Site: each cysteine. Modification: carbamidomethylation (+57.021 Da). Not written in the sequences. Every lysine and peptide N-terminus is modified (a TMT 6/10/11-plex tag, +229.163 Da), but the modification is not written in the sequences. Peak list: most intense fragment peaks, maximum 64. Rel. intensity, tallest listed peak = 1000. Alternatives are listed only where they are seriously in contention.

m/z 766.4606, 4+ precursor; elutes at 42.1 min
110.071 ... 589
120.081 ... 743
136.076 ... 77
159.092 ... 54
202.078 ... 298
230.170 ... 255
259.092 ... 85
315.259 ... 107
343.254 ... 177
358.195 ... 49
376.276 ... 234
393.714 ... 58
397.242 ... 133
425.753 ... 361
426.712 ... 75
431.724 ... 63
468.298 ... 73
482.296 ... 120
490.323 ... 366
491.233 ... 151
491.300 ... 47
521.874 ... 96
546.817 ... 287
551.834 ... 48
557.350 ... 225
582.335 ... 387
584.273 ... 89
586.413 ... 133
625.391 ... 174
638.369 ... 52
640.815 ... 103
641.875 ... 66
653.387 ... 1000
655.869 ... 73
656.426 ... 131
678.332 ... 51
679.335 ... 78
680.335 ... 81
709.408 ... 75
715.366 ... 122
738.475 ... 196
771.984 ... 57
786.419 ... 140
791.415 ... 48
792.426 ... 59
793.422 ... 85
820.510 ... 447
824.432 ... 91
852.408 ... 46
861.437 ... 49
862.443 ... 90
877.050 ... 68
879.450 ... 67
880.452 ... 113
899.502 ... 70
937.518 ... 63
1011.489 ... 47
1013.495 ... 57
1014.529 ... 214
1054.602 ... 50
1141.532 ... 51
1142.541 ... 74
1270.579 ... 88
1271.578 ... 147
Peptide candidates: {"IVDVHGIEAFLPGSQIDVKPIK": "almost certain, 99%"}
Modified residues: only the fixed ones
Chemical formula: C134[13C]12H239N30[15N]3O37
Calculated monoisotopic mass: 3061.8148 Da
Precursor mass error: -0.5 ppm
Intensity explained: 46%
Backbone bonds with an ion: 13 of 21
Cleavage: one end was not made by the enzyme
Order taken from the database: V2-D3, V4-H5, G13-D17, V18-K19, P20-I21
Peak assignments: y1 = 376.276, y3 = 586.413, y5++ = 521.874, y10++ = 771.984, y11++ = 820.510, y12++ = 877.050, b1 = 343.254, b3 = 557.350, b5++ = 397.242, b6++ = 425.753, b7++ = 482.296, b8++ = 546.817, b9++ = 582.335, b10++ = 655.869, a1 = 315.259, H immonium = 110.071, F immonium = 120.081, cleaved tag = 230.170

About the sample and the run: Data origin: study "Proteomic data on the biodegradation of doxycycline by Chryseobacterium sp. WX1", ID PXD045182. This sample is of Chryseobacterium sp. P567 origin. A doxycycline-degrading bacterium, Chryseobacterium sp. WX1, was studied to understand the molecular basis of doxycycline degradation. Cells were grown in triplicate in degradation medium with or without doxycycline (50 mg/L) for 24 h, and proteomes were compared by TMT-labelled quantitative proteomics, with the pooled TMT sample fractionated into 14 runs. Experimental condition: strain: WX1; material: cells; time: 24 h; medium: doxycycline degradation medium. The protein sample was treated with trypsin for digestion. Mass spectrometer: Orbitrap Exploris 480. Fragmentation method: HCD.